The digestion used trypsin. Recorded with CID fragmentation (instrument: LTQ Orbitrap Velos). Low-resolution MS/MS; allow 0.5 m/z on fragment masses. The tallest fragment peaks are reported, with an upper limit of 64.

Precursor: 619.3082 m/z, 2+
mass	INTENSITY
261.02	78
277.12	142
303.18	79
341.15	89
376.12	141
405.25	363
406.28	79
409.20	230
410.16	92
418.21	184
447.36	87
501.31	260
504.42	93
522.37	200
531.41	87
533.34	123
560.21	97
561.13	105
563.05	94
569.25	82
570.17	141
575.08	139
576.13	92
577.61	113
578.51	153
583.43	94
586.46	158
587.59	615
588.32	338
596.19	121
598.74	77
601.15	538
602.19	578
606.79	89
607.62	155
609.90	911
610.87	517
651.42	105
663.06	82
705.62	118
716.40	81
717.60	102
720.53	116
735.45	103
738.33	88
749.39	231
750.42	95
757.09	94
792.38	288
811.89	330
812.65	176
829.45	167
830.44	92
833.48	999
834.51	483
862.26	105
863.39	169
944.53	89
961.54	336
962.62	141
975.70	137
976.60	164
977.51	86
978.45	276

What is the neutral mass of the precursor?
The calculation (m/z − 1.00728) × 2 returns 1236.602 Da.

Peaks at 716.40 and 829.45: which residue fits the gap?
Gap 113.05: leucine or isoleucine (L/I), residue mass 113.08.

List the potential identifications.
M(+15.99)EQPTLLFDK
Match confidence: high

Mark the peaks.
277.12 -> b2 | 405.25 -> b3 | 406.28 -> b3 M+1 | 409.20 -> y3 | 522.37 -> y4 | 716.40 -> b6 | 829.45 -> b7 | 830.44 -> b7 M+1 | 833.48 -> y7 | 834.51 -> y7 M+1 | 944.53 -> y8-NH3 | 961.54 -> y8 | 962.62 -> y8 M+1 | 976.60 -> b8 | 977.51 -> b8 M+1

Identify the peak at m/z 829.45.
The ion at m/z 829.45 is b7, corresponding to the first 7 residues (MEQPTLL), charge 1+.

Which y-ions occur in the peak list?
y3, y4, y7 and y8.